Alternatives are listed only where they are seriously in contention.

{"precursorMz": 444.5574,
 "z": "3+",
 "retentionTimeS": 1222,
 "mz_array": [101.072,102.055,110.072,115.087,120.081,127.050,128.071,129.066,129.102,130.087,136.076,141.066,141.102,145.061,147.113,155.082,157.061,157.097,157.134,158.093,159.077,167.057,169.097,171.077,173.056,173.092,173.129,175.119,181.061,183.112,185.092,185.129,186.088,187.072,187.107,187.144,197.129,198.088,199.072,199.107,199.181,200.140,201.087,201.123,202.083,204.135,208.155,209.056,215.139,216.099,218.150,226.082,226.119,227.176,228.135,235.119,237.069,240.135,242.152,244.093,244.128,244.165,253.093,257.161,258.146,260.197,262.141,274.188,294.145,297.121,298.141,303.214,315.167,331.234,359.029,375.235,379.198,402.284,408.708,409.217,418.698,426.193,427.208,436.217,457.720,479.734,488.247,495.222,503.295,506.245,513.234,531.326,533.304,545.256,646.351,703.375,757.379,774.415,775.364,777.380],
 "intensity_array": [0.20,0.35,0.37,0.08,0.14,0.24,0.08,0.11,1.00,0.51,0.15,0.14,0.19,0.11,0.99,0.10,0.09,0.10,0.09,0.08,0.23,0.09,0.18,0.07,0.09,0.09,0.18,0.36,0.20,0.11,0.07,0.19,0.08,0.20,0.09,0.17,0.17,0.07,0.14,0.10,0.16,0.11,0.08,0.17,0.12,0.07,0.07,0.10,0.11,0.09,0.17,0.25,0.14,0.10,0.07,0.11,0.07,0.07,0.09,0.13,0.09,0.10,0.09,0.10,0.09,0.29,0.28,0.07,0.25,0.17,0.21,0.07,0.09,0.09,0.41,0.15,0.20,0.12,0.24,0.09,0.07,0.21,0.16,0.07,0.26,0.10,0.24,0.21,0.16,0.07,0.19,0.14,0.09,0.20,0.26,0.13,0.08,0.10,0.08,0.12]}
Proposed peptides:
- ENLSNQDEVRK, probability 0.99
Modified residues: none; Molecular formula: C53H90N18O22; Calculated monoisotopic mass: 1330.6477 Da; Share of listed intensity explained: 31%; Order not shown by the fragments: E1-N2, S4-N5
Matched peaks:
ion	m/z
y1 +K	147.113
y2 +R	303.214
y3 +V	402.284
y4 +E	531.326
y5 +D	646.351
y6 +Q	774.415
y8²⁺ +SN	488.247
b2 +EN	244.093
y1-H2O	129.102
y1-NH3	130.087
y4-H2O²⁺	257.161
y5-NH3²⁺	315.167
y6-NH3	757.379
y6-NH3²⁺	379.198
y7-NH3²⁺	436.217
y8-NH3²⁺	479.734
b2-H2O	226.082
a1	102.055
a2	216.099
immonium Q	101.072

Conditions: Species listed for the study: Caenorhabditis elegans and Homo sapiens. Digestion: trypsin. How were the spectra acquired? On Q Exactive HF, using HCD.